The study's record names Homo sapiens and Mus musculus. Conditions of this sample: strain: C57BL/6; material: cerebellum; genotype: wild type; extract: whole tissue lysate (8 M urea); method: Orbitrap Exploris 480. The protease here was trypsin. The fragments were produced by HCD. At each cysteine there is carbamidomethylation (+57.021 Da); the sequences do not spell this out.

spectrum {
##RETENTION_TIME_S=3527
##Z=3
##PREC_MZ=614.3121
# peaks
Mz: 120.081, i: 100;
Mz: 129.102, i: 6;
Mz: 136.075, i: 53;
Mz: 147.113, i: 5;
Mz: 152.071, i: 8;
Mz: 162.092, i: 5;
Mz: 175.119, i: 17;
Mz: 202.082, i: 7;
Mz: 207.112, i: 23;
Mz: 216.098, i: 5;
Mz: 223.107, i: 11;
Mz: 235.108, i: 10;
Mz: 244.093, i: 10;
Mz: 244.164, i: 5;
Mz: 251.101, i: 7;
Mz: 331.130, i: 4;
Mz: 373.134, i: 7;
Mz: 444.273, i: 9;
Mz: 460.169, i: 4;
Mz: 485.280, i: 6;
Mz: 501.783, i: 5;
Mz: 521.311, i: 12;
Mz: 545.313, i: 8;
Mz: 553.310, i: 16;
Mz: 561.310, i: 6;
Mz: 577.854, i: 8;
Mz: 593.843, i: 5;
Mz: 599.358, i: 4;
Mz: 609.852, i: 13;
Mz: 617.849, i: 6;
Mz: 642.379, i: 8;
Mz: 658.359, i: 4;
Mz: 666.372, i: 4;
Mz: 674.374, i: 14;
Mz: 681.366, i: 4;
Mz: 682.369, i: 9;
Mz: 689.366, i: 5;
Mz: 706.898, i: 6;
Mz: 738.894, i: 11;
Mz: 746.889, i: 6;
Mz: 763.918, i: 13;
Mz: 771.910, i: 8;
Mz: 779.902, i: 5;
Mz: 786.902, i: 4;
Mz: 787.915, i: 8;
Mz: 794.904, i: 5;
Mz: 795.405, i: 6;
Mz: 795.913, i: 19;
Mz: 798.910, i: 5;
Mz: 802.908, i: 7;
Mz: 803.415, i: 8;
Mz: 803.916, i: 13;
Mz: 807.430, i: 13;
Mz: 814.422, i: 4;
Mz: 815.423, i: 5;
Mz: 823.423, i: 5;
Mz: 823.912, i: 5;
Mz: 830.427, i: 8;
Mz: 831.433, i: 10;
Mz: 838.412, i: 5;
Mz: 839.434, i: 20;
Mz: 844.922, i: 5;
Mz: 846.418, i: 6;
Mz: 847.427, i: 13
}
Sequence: FSNEEIAM[Dioxidation]ATVTALRR, 0.85
Formula: C77H129N23O27S
Calculated mass: 1839.9149 Da
Backbone bonds with an ion: 8 of 15
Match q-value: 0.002
Precursor neutral mass: 1839.914 Da
Order not fixed by the main ion series: A7-M8, A9-R15
Assignments: imm(F) at 120.081, y1 at 175.119, a2 at 207.112, b2 at 235.108, internal NEE at 373.134, y8²⁺ at 444.273, internal SNEE at 460.169, y10²⁺ at 561.310, y5-NH3 at 599.358, y11²⁺ at 617.849, y12²⁺ at 682.369, y13²⁺ at 746.889, y14-H2O²⁺ at 794.904, y14-NH3²⁺ at 795.405, y14²⁺ at 803.916, y15-H2O²⁺ at 838.412, y15²⁺ at 847.427